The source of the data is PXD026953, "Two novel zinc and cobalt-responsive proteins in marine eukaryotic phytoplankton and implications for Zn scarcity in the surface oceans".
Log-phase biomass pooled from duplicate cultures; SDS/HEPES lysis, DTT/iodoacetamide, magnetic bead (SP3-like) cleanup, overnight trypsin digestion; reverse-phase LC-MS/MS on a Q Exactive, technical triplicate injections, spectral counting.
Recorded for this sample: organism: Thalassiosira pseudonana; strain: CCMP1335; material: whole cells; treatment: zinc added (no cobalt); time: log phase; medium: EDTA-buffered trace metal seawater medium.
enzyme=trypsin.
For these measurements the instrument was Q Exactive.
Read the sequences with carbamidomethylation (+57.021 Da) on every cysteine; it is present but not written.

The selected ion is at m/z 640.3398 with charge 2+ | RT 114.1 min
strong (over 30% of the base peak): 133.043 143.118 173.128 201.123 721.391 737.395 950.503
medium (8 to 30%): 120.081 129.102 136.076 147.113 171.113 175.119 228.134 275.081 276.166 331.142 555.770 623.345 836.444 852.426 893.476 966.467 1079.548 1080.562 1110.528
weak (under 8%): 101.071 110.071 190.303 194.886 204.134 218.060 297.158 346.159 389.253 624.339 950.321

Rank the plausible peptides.
TVLNMPYASVGK [0.99]

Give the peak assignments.
129.102 y1-H2O; 136.076 Imm-Y; 147.113 y1; 173.128 a2; 201.123 b2; 204.134 y2; 624.339 y6; 721.391 y7; 852.426 y8; 966.467 y9; 1079.548 y10
Likely co-fragmented peptide: GLCGGVNSFITR (2+), giving 171.113 b2; 175.119 y1; 276.166 y2; 331.142 b3; 389.253 y3; 737.395 y6; 950.503 y9; 1110.528 y10